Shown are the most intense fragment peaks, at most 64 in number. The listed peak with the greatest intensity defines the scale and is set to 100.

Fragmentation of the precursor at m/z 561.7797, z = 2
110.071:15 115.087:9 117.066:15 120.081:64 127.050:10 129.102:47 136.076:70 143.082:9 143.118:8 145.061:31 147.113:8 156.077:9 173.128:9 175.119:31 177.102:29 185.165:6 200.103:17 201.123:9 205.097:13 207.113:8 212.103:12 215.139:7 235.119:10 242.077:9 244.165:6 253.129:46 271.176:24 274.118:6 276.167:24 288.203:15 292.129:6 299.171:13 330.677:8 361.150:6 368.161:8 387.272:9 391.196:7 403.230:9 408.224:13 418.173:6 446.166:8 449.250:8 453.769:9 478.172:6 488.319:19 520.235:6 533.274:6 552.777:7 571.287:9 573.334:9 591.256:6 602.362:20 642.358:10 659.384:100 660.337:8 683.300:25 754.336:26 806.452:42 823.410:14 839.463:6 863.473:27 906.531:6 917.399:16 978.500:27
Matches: {"GSN(deam)GFGNTVIR": "99%"}
Modified residues: deamidation on N3
Chemical formula: C47H75N15O17
Precursor mass error: -1.5 ppm
Explained intensity: 49%
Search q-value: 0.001
Organism: Kitasatospora purpeofusca
Observed mass: 1121.545 Da
Residues the ladder does not order: none
Assigned peaks: 117.066 [a2], 120.081 [imm(F)], 127.050 [b2-H2O], 145.061 [b2], 173.128 [internal-TV-CO], 175.119 [y1], 177.102 [internal-GF-CO], 201.123 [internal-TV], 205.097 [internal-GF], 242.077 [b3-H2O], 271.176 [y2-NH3], 288.203 [y2], 387.272 [y3], 446.166 [b5-H2O], 488.319 [y4], 533.274 [y10^2], 552.777 [precursor-H2O^2], 602.362 [y5], 642.358 [y6-NH3], 659.384 [y6], 806.452 [y7], 863.473 [y8], 978.500 [y9]

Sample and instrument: Proteolysis was carried out with trypsin. Run on Orbitrap Exploris 480, fragmented with HCD.